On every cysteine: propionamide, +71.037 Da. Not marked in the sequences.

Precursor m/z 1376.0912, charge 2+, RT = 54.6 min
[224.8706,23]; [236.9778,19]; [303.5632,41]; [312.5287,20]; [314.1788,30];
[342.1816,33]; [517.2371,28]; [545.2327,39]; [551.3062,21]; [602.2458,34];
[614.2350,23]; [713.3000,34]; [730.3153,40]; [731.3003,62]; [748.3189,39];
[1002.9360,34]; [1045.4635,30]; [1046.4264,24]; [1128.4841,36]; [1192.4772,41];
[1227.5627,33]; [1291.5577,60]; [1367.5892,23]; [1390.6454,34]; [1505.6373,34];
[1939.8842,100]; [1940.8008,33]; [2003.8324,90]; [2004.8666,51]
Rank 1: GGNIGYGEPSDQADVVM[Oxidation]SM[Oxidation]STDDFVK, 90%
Mods: oxidation on M17 and oxidation on M19
Formula: C114H175N29O46S2
Calculated mass: 2750.1687 Da
Intensity explained: 60%
Bond coverage: 8 of 25
Protein match: Hydroxysteroid dehydrogenase-like protein 2 (HSDL2, A4FUZ6)
Taxon: Bos taurus
Residues the ladder does not order: G1-I4, G5-E8, P9-A13, S18-M19, S20-K26
Peaks accounted for:
[224.8706,23] (none); [236.9778,19] (none); [303.5632,41] (none); [312.5287,20] (none); [314.1788,30] (none);
[342.1816,33] (b4); [517.2371,28] (none); [545.2327,39] (b6-NH3); [551.3062,21] (none); [602.2458,34] (b7-NH3);
[614.2350,23] (none); [713.3000,34] (none); [730.3153,40] (b8-H2O); [731.3003,62] (b8-NH3); [748.3189,39] (b8);
[1002.9360,34] (none); [1045.4635,30] (y9); [1046.4264,24] (none); [1128.4841,36] (y10-CH4SO); [1192.4772,41] (y10);
[1227.5627,33] (y11-CH4SO); [1291.5577,60] (y11); [1367.5892,23] (precursor-NH3 2+); [1390.6454,34] (y12); [1505.6373,34] (y13);
[1939.8842,100] (none); [1940.8008,33] (b19); [2003.8324,90] (y18); [2004.8666,51] (none)

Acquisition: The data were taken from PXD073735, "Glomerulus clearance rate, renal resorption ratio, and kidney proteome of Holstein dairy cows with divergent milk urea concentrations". The sample comes from Bos taurus. The sample: strain: German Holstein; material: kidney cortex and medulla; medium: total mixed ration, 15% crude protein. Digestion was done with trypsin. Acquired on Q Exactive HF.